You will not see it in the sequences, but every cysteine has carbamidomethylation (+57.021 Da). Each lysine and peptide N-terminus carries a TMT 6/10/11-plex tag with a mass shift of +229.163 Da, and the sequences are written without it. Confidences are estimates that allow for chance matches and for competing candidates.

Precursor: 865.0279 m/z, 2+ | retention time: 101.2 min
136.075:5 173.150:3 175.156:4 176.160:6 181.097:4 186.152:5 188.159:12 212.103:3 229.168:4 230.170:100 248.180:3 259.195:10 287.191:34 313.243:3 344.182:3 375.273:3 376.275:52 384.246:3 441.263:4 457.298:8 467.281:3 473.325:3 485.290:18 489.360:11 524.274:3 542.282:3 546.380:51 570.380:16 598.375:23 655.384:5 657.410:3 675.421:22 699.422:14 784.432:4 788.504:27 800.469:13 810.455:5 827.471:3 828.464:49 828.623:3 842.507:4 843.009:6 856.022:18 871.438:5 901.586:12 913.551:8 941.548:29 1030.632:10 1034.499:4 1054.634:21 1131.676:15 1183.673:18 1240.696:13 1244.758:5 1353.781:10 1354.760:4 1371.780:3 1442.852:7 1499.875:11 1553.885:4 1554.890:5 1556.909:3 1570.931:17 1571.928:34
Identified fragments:
y1	376.275
y2	489.360
y3	546.380
y4	675.421
y5	788.504
y6	901.586
y7	1030.632
y8	1131.676
y9	1244.758
y11	1442.852
b1	287.191
b2	384.246
b3	485.290
b4	598.375
b5	699.422
b6	828.464
b7	941.548
b8	1054.634
b9	1183.673
b10	1240.696
b11	1353.781
y4-H2O	657.410
b3-H2O	467.281
b6-H2O	810.455
a1	259.195
a3	457.298
a4	570.380
a6	800.469
a7	913.551
prec-H2O++	856.022
int. LTE	344.182
int. PTLTE	542.282
whole tag	230.170
Peptide candidates:
#1 GPTLTEILEGLK [0.99]
Modifications: only the fixed ones
Monoisotopic mass: 1728.0439 Da
Intensity explained: 78%
Cleavages seen: 11 of 11
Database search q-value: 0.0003
Residues the ladder does not order: none

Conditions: Sample: Bos taurus. Sample details: strain: Holstein; material: blood plasma. Enzyme: trypsin. Measurements were performed with Q Exactive Plus as the instrument.